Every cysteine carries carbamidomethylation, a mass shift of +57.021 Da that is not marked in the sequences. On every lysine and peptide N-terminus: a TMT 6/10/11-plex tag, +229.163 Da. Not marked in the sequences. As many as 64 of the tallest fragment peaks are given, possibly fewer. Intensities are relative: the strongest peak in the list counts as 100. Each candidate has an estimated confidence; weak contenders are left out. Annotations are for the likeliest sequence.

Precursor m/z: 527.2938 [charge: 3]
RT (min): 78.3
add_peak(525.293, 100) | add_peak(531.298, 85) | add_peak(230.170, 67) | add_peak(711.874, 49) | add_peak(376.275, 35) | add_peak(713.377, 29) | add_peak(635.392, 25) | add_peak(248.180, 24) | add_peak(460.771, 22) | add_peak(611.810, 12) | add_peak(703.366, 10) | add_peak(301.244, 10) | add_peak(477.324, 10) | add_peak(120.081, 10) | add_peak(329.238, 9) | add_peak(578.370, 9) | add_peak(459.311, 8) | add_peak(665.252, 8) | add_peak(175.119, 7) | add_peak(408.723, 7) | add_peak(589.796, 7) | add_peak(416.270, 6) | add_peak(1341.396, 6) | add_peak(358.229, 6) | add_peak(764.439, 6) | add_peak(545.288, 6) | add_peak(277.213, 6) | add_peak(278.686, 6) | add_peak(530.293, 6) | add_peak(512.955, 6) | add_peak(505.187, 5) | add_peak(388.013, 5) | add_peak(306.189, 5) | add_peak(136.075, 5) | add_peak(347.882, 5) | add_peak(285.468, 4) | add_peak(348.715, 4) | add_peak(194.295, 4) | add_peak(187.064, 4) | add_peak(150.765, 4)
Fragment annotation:
376.28 y1 +K
477.32 y2 +T
578.37 y3 +T
635.39 y4 +G
764.44 y5 +E
460.77 y6++ +R
525.29 y7++ +E
329.24 b1 +V
416.27 b2 +S
531.30 b3 +D
408.72 b5++ +ER
459.31 y2-H2O
301.24 a1
230.17 tag ion
Top candidate: VSDEREGTTK
Probability correct: 0.99
Chemical formula: C60[13C]8H116N16[15N]2O24
Protein: G patch domain-containing protein 4 (GPATCH4, Q5T3I0)
Position in protein: 252-261
Precursor neutral mass: 1578.860 Da
Order not shown by the fragments: none

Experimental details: The biological source of the sample is Homo sapiens. Sample conditions: material: lung tissue; clinical group: never-smoker lung adenocarcinoma without EGFR or ALK alteration; extract: tryptic peptides, high-pH reversed-phase fraction, global proteome; fraction: 24. Proteolytic enzyme: trypsin. The mass spectrometer used was Q Exactive, with HCD as the fragmentation method.